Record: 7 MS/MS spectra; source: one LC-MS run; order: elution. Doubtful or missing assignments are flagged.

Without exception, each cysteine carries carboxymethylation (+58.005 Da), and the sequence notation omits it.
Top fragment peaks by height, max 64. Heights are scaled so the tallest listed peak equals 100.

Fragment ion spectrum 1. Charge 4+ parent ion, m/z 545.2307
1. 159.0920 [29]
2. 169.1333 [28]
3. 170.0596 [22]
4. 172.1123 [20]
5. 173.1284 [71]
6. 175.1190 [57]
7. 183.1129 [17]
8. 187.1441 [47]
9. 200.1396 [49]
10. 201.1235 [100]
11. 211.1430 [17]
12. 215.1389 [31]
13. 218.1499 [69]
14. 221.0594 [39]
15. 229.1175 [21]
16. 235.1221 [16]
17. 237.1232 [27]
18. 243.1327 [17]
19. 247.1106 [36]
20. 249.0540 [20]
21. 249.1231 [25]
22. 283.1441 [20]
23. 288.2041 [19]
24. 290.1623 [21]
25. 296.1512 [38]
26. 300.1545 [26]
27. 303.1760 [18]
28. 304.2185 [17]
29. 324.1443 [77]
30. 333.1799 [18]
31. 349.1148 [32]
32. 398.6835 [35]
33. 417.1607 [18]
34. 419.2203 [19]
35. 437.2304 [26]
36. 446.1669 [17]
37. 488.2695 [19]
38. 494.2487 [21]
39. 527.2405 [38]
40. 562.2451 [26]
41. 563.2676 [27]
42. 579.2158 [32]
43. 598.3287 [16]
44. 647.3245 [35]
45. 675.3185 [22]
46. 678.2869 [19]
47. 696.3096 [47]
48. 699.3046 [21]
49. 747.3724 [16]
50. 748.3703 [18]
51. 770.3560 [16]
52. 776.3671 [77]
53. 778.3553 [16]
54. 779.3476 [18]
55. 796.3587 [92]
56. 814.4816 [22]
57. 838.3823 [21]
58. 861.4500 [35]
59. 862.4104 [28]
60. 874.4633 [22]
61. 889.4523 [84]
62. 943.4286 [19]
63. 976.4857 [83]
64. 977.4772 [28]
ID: HWIGSDCNTYFPHNDDAK - confident
Ion assignments:
1. 159.0920 [29] = W immonium
2. 169.1333 [28] = ?
3. 170.0596 [22] = ?
4. 172.1123 [20] = ?
5. 173.1284 [71] = ?
6. 175.1190 [57] = ?
7. 183.1129 [17] = ?
8. 187.1441 [47] = ?
9. 200.1396 [49] = y2-18
10. 201.1235 [100] = y2-17
11. 211.1430 [17] = ?
12. 215.1389 [31] = ?
13. 218.1499 [69] = y2
14. 221.0594 [39] = ?
15. 229.1175 [21] = ?
16. 235.1221 [16] = ?
17. 237.1232 [27] = ?
18. 243.1327 [17] = ?
19. 247.1106 [36] = ?
20. 249.0540 [20] = ?
21. 249.1231 [25] = ?
22. 283.1441 [20] = ?
23. 288.2041 [19] = ?
24. 290.1623 [21] = ?
25. 296.1512 [38] = a2
26. 300.1545 [26] = ?
27. 303.1760 [18] = ?
28. 304.2185 [17] = ?
29. 324.1443 [77] = b2
30. 333.1799 [18] = y3
31. 349.1148 [32] = ?
32. 398.6835 [35] = y7^2
33. 417.1607 [18] = ?
34. 419.2203 [19] = b3-18
35. 437.2304 [26] = b3
36. 446.1669 [17] = ?
37. 488.2695 [19] = ?
38. 494.2487 [21] = b4
39. 527.2405 [38] = ?
40. 562.2451 [26] = y5
41. 563.2676 [27] = b5-18
42. 579.2158 [32] = internal PHNDD
43. 598.3287 [16] = ?
44. 647.3245 [35] = ?
45. 675.3185 [22] = ?
46. 678.2869 [19] = ?
47. 696.3096 [47] = b6
48. 699.3046 [21] = y6
49. 747.3724 [16] = ?
50. 748.3703 [18] = ?
51. 770.3560 [16] = ?
52. 776.3671 [77] = ?
53. 778.3553 [16] = y7-18
54. 779.3476 [18] = ?
55. 796.3587 [92] = y7
56. 814.4816 [22] = ?
57. 838.3823 [21] = ?
58. 861.4500 [35] = ?
59. 862.4104 [28] = ?
60. 874.4633 [22] = ?
61. 889.4523 [84] = ?
62. 943.4286 [19] = y8
63. 976.4857 [83] = ?
64. 977.4772 [28] = ?

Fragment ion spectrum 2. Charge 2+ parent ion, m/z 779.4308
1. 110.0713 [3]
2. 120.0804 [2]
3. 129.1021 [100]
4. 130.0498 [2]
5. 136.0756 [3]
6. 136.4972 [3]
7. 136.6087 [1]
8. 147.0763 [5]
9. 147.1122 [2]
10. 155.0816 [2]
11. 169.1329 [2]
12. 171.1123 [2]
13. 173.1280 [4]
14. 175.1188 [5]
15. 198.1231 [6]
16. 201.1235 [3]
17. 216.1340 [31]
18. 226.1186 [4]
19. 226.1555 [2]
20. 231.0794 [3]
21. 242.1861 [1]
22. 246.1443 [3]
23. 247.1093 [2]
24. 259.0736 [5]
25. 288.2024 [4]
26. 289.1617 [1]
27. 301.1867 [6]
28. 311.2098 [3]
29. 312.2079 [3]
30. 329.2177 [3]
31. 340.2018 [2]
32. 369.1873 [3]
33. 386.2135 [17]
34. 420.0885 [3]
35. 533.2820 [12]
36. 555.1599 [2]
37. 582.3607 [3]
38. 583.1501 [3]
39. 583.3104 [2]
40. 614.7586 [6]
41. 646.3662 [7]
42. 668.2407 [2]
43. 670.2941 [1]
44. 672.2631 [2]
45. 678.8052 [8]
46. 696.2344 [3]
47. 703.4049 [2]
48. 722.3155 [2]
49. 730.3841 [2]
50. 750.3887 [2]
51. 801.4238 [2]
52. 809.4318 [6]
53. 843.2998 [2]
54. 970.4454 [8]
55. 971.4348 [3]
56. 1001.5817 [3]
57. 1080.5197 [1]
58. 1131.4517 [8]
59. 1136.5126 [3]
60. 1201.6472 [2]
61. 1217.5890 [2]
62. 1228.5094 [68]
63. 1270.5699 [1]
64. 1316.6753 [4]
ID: IKDAEGQISQLLSR - probable
Ion assignments:
1. 110.0713 [3] = ?
2. 120.0804 [2] = ?
3. 129.1021 [100] = ?
4. 130.0498 [2] = ?
5. 136.0756 [3] = ?
6. 136.4972 [3] = ?
7. 136.6087 [1] = ?
8. 147.0763 [5] = ?
9. 147.1122 [2] = ?
10. 155.0816 [2] = ?
11. 169.1329 [2] = ?
12. 171.1123 [2] = ?
13. 173.1280 [4] = ?
14. 175.1188 [5] = y1
15. 198.1231 [6] = ?
16. 201.1235 [3] = ?
17. 216.1340 [31] = ?
18. 226.1186 [4] = ?
19. 226.1555 [2] = ?
20. 231.0794 [3] = ?
21. 242.1861 [1] = b2
22. 246.1443 [3] = ?
23. 247.1093 [2] = ?
24. 259.0736 [5] = ?
25. 288.2024 [4] = ?
26. 289.1617 [1] = ?
27. 301.1867 [6] = ?
28. 311.2098 [3] = ?
29. 312.2079 [3] = ?
30. 329.2177 [3] = a3
31. 340.2018 [2] = ?
32. 369.1873 [3] = ?
33. 386.2135 [17] = ?
34. 420.0885 [3] = ?
35. 533.2820 [12] = ?
36. 555.1599 [2] = ?
37. 582.3607 [3] = ?
38. 583.1501 [3] = ?
39. 583.3104 [2] = b11-18^2
40. 614.7586 [6] = ?
41. 646.3662 [7] = ?
42. 668.2407 [2] = ?
43. 670.2941 [1] = ?
44. 672.2631 [2] = ?
45. 678.8052 [8] = ?
46. 696.2344 [3] = ?
47. 703.4049 [2] = y6
48. 722.3155 [2] = ?
49. 730.3841 [2] = ?
50. 750.3887 [2] = ?
51. 801.4238 [2] = ?
52. 809.4318 [6] = ?
53. 843.2998 [2] = ?
54. 970.4454 [8] = ?
55. 971.4348 [3] = ?
56. 1001.5817 [3] = y9
57. 1080.5197 [1] = ?
58. 1131.4517 [8] = ?
59. 1136.5126 [3] = ?
60. 1201.6472 [2] = y11
61. 1217.5890 [2] = ?
62. 1228.5094 [68] = ?
63. 1270.5699 [1] = ?
64. 1316.6753 [4] = y12

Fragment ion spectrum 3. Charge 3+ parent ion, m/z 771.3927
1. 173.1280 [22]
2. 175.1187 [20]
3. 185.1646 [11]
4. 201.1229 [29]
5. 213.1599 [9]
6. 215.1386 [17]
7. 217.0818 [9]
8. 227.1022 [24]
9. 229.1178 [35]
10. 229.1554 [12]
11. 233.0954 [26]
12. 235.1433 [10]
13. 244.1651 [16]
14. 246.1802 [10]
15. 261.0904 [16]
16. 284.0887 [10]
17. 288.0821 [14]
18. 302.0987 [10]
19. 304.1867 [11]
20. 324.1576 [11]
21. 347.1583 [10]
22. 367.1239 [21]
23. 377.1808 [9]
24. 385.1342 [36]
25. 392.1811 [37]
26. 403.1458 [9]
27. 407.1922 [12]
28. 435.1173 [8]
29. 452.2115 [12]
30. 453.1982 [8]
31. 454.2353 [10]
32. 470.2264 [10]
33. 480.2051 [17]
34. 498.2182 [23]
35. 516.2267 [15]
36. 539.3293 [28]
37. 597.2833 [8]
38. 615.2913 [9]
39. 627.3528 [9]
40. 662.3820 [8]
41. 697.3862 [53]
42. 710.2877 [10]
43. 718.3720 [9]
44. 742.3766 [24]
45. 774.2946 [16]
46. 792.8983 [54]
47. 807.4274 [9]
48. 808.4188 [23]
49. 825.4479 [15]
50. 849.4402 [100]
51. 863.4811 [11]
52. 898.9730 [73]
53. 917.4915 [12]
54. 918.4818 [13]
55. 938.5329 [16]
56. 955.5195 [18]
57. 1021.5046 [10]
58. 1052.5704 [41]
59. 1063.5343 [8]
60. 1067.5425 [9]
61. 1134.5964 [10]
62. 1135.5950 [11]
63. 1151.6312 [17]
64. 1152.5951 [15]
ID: EGDTLVLTCAVTGNPRPNQIR - probable
Ion assignments:
1. 173.1280 [22] = ?
2. 175.1187 [20] = y1
3. 185.1646 [11] = ?
4. 201.1229 [29] = ?
5. 213.1599 [9] = ?
6. 215.1386 [17] = ?
7. 217.0818 [9] = ?
8. 227.1022 [24] = ?
9. 229.1178 [35] = ?
10. 229.1554 [12] = ?
11. 233.0954 [26] = ?
12. 235.1433 [10] = ?
13. 244.1651 [16] = ?
14. 246.1802 [10] = ?
15. 261.0904 [16] = ?
16. 284.0887 [10] = b3-18
17. 288.0821 [14] = ?
18. 302.0987 [10] = b3
19. 304.1867 [11] = ?
20. 324.1576 [11] = ?
21. 347.1583 [10] = ?
22. 367.1239 [21] = ?
23. 377.1808 [9] = ?
24. 385.1342 [36] = b4-18
25. 392.1811 [37] = ?
26. 403.1458 [9] = b4
27. 407.1922 [12] = ?
28. 435.1173 [8] = ?
29. 452.2115 [12] = ?
30. 453.1982 [8] = ?
31. 454.2353 [10] = ?
32. 470.2264 [10] = ?
33. 480.2051 [17] = ?
34. 498.2182 [23] = b5-18
35. 516.2267 [15] = b5
36. 539.3293 [28] = ?
37. 597.2833 [8] = b6-18
38. 615.2913 [9] = b6
39. 627.3528 [9] = y5
40. 662.3820 [8] = ?
41. 697.3862 [53] = ?
42. 710.2877 [10] = ?
43. 718.3720 [9] = ?
44. 742.3766 [24] = y13^2
45. 774.2946 [16] = ?
46. 792.8983 [54] = y14^2
47. 807.4274 [9] = ?
48. 808.4188 [23] = ?
49. 825.4479 [15] = ?
50. 849.4402 [100] = y15^2
51. 863.4811 [11] = y7-17
52. 898.9730 [73] = y16^2
53. 917.4915 [12] = ?
54. 918.4818 [13] = ?
55. 938.5329 [16] = ?
56. 955.5195 [18] = y17^2
57. 1021.5046 [10] = ?
58. 1052.5704 [41] = ?
59. 1063.5343 [8] = y19^2
60. 1067.5425 [9] = ?
61. 1134.5964 [10] = y10-18
62. 1135.5950 [11] = y10-17
63. 1151.6312 [17] = ?
64. 1152.5951 [15] = ?

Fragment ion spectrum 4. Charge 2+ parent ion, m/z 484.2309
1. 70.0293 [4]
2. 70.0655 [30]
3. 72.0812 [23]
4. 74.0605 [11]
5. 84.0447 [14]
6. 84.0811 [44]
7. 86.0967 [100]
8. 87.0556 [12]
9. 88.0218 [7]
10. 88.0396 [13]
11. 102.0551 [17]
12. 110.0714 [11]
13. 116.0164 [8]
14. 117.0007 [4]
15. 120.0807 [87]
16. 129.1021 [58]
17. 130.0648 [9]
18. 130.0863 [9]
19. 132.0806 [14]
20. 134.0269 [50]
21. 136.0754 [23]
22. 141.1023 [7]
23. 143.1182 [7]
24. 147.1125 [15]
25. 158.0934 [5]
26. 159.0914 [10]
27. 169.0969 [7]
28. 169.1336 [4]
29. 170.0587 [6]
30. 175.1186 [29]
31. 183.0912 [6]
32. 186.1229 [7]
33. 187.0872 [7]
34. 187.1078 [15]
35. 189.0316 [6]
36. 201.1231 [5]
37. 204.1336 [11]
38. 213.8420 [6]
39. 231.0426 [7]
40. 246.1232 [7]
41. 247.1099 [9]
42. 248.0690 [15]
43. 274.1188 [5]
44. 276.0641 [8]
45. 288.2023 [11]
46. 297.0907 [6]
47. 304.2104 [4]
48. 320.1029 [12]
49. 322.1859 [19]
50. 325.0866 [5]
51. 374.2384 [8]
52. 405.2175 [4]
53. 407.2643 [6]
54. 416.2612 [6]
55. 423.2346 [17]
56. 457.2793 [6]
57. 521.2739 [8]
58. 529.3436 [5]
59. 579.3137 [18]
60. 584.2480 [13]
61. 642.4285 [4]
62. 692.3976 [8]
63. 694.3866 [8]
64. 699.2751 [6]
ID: NCIGDFLK - confident
Ion assignments:
1. 70.0293 [4] = ?
2. 70.0655 [30] = ?
3. 72.0812 [23] = ?
4. 74.0605 [11] = ?
5. 84.0447 [14] = ?
6. 84.0811 [44] = K-17 immonium
7. 86.0967 [100] = L/I immonium
8. 87.0556 [12] = a1
9. 88.0218 [7] = ?
10. 88.0396 [13] = D immonium
11. 102.0551 [17] = ?
12. 110.0714 [11] = ?
13. 116.0164 [8] = ?
14. 117.0007 [4] = ?
15. 120.0807 [87] = F immonium
16. 129.1021 [58] = y1-18
17. 130.0648 [9] = ?
18. 130.0863 [9] = y1-17
19. 132.0806 [14] = ?
20. 134.0269 [50] = ?
21. 136.0754 [23] = ?
22. 141.1023 [7] = ?
23. 143.1182 [7] = ?
24. 147.1125 [15] = y1
25. 158.0934 [5] = ?
26. 159.0914 [10] = ?
27. 169.0969 [7] = ?
28. 169.1336 [4] = ?
29. 170.0587 [6] = ?
30. 175.1186 [29] = ?
31. 183.0912 [6] = ?
32. 186.1229 [7] = ?
33. 187.0872 [7] = ?
34. 187.1078 [15] = ?
35. 189.0316 [6] = ?
36. 201.1231 [5] = ?
37. 204.1336 [11] = ?
38. 213.8420 [6] = ?
39. 231.0426 [7] = ?
40. 246.1232 [7] = ?
41. 247.1099 [9] = ?
42. 248.0690 [15] = a2
43. 274.1188 [5] = ?
44. 276.0641 [8] = b2
45. 288.2023 [11] = ?
46. 297.0907 [6] = ?
47. 304.2104 [4] = ?
48. 320.1029 [12] = ?
49. 322.1859 [19] = ?
50. 325.0866 [5] = ?
51. 374.2384 [8] = ?
52. 405.2175 [4] = ?
53. 407.2643 [6] = y3
54. 416.2612 [6] = ?
55. 423.2346 [17] = ?
56. 457.2793 [6] = ?
57. 521.2739 [8] = ?
58. 529.3436 [5] = ?
59. 579.3137 [18] = y5
60. 584.2480 [13] = ?
61. 642.4285 [4] = ?
62. 692.3976 [8] = y6
63. 694.3866 [8] = ?
64. 699.2751 [6] = ?

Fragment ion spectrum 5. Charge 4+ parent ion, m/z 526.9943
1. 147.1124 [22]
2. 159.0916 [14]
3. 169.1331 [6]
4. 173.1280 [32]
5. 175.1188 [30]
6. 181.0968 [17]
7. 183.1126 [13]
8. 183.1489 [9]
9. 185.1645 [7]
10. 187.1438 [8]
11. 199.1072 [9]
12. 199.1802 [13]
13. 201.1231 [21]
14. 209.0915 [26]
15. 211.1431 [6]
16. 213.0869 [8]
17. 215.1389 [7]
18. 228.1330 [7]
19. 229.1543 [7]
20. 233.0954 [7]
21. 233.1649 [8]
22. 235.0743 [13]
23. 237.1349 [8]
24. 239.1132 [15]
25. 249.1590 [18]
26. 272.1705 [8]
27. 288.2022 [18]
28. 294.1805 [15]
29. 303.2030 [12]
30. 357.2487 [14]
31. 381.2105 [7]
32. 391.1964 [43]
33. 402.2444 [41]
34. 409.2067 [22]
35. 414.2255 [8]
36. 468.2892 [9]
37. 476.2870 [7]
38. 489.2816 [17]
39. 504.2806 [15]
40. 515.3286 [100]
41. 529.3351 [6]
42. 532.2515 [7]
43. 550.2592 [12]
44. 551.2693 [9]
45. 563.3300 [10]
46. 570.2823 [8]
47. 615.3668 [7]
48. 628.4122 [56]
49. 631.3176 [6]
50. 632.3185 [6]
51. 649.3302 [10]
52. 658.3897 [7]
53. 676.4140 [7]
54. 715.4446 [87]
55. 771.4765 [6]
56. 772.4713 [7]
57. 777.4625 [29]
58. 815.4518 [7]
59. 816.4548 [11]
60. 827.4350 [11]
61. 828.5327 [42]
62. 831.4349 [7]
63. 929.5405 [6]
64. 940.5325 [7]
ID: TCVHTFFDHQDQVWGVK - probable
Ion assignments:
1. 147.1124 [22] = y1
2. 159.0916 [14] = W immonium
3. 169.1331 [6] = ?
4. 173.1280 [32] = ?
5. 175.1188 [30] = ?
6. 181.0968 [17] = ?
7. 183.1126 [13] = ?
8. 183.1489 [9] = ?
9. 185.1645 [7] = ?
10. 187.1438 [8] = ?
11. 199.1072 [9] = ?
12. 199.1802 [13] = ?
13. 201.1231 [21] = ?
14. 209.0915 [26] = ?
15. 211.1431 [6] = ?
16. 213.0869 [8] = ?
17. 215.1389 [7] = ?
18. 228.1330 [7] = ?
19. 229.1543 [7] = y2-17
20. 233.0954 [7] = ?
21. 233.1649 [8] = ?
22. 235.0743 [13] = a2
23. 237.1349 [8] = ?
24. 239.1132 [15] = ?
25. 249.1590 [18] = ?
26. 272.1705 [8] = ?
27. 288.2022 [18] = ?
28. 294.1805 [15] = ?
29. 303.2030 [12] = y3
30. 357.2487 [14] = ?
31. 381.2105 [7] = ?
32. 391.1964 [43] = ?
33. 402.2444 [41] = ?
34. 409.2067 [22] = ?
35. 414.2255 [8] = ?
36. 468.2892 [9] = ?
37. 476.2870 [7] = ?
38. 489.2816 [17] = y4
39. 504.2806 [15] = ?
40. 515.3286 [100] = ?
41. 529.3351 [6] = ?
42. 532.2515 [7] = ?
43. 550.2592 [12] = ?
44. 551.2693 [9] = ?
45. 563.3300 [10] = ?
46. 570.2823 [8] = ?
47. 615.3668 [7] = ?
48. 628.4122 [56] = ?
49. 631.3176 [6] = ?
50. 632.3185 [6] = ?
51. 649.3302 [10] = ?
52. 658.3897 [7] = ?
53. 676.4140 [7] = ?
54. 715.4446 [87] = ?
55. 771.4765 [6] = ?
56. 772.4713 [7] = ?
57. 777.4625 [29] = ?
58. 815.4518 [7] = ?
59. 816.4548 [11] = ?
60. 827.4350 [11] = ?
61. 828.5327 [42] = ?
62. 831.4349 [7] = y7
63. 929.5405 [6] = ?
64. 940.5325 [7] = ?
Another precursor seems to contribute: EPLSLINLR (2+, m/z 527.82): y1 175.12, y2 288.20, y3 402.24, y4 515.33, y5 628.41, y6 715.44, y7 828.53

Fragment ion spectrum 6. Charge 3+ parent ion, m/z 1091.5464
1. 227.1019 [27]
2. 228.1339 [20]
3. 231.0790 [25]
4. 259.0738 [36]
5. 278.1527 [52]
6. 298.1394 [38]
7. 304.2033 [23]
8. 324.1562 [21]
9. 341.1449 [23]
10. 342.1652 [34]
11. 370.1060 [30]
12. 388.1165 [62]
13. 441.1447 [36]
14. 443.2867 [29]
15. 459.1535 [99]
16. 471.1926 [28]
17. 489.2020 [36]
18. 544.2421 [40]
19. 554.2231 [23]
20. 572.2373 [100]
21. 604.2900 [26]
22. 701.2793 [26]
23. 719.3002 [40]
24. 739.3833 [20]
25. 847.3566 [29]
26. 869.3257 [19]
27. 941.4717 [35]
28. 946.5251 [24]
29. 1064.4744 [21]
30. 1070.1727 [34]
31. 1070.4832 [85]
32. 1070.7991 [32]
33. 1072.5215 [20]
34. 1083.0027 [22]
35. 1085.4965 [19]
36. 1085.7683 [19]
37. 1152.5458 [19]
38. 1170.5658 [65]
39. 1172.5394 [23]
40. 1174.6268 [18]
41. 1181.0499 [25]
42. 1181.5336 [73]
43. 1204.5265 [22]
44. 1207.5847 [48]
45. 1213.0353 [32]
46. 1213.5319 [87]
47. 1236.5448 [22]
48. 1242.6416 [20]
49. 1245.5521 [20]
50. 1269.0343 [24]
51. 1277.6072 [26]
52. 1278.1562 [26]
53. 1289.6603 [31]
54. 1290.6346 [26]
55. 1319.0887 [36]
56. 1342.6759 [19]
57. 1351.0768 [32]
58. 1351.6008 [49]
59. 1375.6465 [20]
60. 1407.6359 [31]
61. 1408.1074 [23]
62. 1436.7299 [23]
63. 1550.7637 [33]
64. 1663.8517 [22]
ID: KKEPVGDDDSVPENVLNFDDLTADTLANLK - possible
Ion assignments:
1. 227.1019 [27] = ?
2. 228.1339 [20] = ?
3. 231.0790 [25] = ?
4. 259.0738 [36] = ?
5. 278.1527 [52] = ?
6. 298.1394 [38] = ?
7. 304.2033 [23] = ?
8. 324.1562 [21] = ?
9. 341.1449 [23] = ?
10. 342.1652 [34] = ?
11. 370.1060 [30] = ?
12. 388.1165 [62] = ?
13. 441.1447 [36] = ?
14. 443.2867 [29] = ?
15. 459.1535 [99] = ?
16. 471.1926 [28] = ?
17. 489.2020 [36] = ?
18. 544.2421 [40] = ?
19. 554.2231 [23] = ?
20. 572.2373 [100] = ?
21. 604.2900 [26] = ?
22. 701.2793 [26] = ?
23. 719.3002 [40] = ?
24. 739.3833 [20] = ?
25. 847.3566 [29] = ?
26. 869.3257 [19] = ?
27. 941.4717 [35] = ?
28. 946.5251 [24] = y9
29. 1064.4744 [21] = ?
30. 1070.1727 [34] = ?
31. 1070.4832 [85] = ?
32. 1070.7991 [32] = ?
33. 1072.5215 [20] = ?
34. 1083.0027 [22] = ?
35. 1085.4965 [19] = ?
36. 1085.7683 [19] = ?
37. 1152.5458 [19] = b11-18
38. 1170.5658 [65] = b11
39. 1172.5394 [23] = ?
40. 1174.6268 [18] = y11
41. 1181.0499 [25] = ?
42. 1181.5336 [73] = ?
43. 1204.5265 [22] = ?
44. 1207.5847 [48] = ?
45. 1213.0353 [32] = ?
46. 1213.5319 [87] = ?
47. 1236.5448 [22] = ?
48. 1242.6416 [20] = ?
49. 1245.5521 [20] = ?
50. 1269.0343 [24] = ?
51. 1277.6072 [26] = ?
52. 1278.1562 [26] = ?
53. 1289.6603 [31] = y12
54. 1290.6346 [26] = ?
55. 1319.0887 [36] = ?
56. 1342.6759 [19] = ?
57. 1351.0768 [32] = ?
58. 1351.6008 [49] = ?
59. 1375.6465 [20] = ?
60. 1407.6359 [31] = ?
61. 1408.1074 [23] = ?
62. 1436.7299 [23] = y13
63. 1550.7637 [33] = y14
64. 1663.8517 [22] = y15

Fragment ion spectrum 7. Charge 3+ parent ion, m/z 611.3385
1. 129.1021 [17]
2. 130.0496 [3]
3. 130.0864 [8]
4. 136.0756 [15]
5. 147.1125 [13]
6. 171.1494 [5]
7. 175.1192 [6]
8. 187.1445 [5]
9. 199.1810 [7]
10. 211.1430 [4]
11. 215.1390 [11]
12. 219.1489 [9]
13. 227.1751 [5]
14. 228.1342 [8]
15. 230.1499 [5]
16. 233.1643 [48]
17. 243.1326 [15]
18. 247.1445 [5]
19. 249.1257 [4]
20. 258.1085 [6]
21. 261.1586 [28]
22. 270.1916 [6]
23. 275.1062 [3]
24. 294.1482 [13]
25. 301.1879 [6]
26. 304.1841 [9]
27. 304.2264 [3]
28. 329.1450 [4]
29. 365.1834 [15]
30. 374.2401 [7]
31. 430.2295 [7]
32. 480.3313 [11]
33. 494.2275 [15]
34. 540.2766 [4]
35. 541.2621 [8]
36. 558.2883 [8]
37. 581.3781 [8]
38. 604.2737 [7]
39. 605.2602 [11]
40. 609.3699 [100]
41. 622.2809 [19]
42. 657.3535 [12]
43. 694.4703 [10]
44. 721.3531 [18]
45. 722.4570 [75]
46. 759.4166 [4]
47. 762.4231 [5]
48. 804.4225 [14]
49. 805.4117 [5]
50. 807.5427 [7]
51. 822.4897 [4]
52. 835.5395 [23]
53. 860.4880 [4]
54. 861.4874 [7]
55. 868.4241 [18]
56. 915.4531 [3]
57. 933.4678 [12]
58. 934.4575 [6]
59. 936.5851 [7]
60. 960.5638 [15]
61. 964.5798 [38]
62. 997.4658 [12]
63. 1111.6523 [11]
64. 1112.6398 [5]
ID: RLPLEILEFVQEAM[+15.9949]K - confident
Ion assignments:
1. 129.1021 [17] = y1-18
2. 130.0496 [3] = ?
3. 130.0864 [8] = y1-17
4. 136.0756 [15] = ?
5. 147.1125 [13] = y1
6. 171.1494 [5] = ?
7. 175.1192 [6] = b3-18^2
8. 187.1445 [5] = ?
9. 199.1810 [7] = internal IL-28
10. 211.1430 [4] = internal LP
11. 215.1390 [11] = internal LE-28
12. 219.1489 [9] = internal FV-28
13. 227.1751 [5] = internal IL
14. 228.1342 [8] = internal VQ
15. 230.1499 [5] = y2-64
16. 233.1643 [48] = ?
17. 243.1326 [15] = internal LE
18. 247.1445 [5] = internal FV
19. 249.1257 [4] = ?
20. 258.1085 [6] = internal QE
21. 261.1586 [28] = ?
22. 270.1916 [6] = b2
23. 275.1062 [3] = ?
24. 294.1482 [13] = y2
25. 301.1879 [6] = y3-64
26. 304.1841 [9] = ?
27. 304.2264 [3] = ?
28. 329.1450 [4] = internal QEA
29. 365.1834 [15] = y3
30. 374.2401 [7] = ?
31. 430.2295 [7] = y4-64
32. 480.3313 [11] = b4
33. 494.2275 [15] = y4
34. 540.2766 [4] = ?
35. 541.2621 [8] = ?
36. 558.2883 [8] = y5-64
37. 581.3781 [8] = a5
38. 604.2737 [7] = y5-18
39. 605.2602 [11] = y5-17
40. 609.3699 [100] = b5
41. 622.2809 [19] = y5
42. 657.3535 [12] = y6-64
43. 694.4703 [10] = ?
44. 721.3531 [18] = y6
45. 722.4570 [75] = b6
46. 759.4166 [4] = ?
47. 762.4231 [5] = ?
48. 804.4225 [14] = y7-64
49. 805.4117 [5] = ?
50. 807.5427 [7] = a7
51. 822.4897 [4] = ?
52. 835.5395 [23] = b7
53. 860.4880 [4] = ?
54. 861.4874 [7] = ?
55. 868.4241 [18] = y7
56. 915.4531 [3] = ?
57. 933.4678 [12] = y8-64
58. 934.4575 [6] = ?
59. 936.5851 [7] = a8
60. 960.5638 [15] = ?
61. 964.5798 [38] = b8
62. 997.4658 [12] = y8
63. 1111.6523 [11] = b9
64. 1112.6398 [5] = ?

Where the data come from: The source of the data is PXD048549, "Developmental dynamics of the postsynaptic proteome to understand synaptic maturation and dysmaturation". Species listed for the study: Callithrix jacchus and Mus musculus. Sample details: health: normal; time: adult; extract: postsynaptic density fraction. Proteolysis: trypsin. The measurements used Q Exactive HF-X as the mass spectrometer and HCD for fragmentation.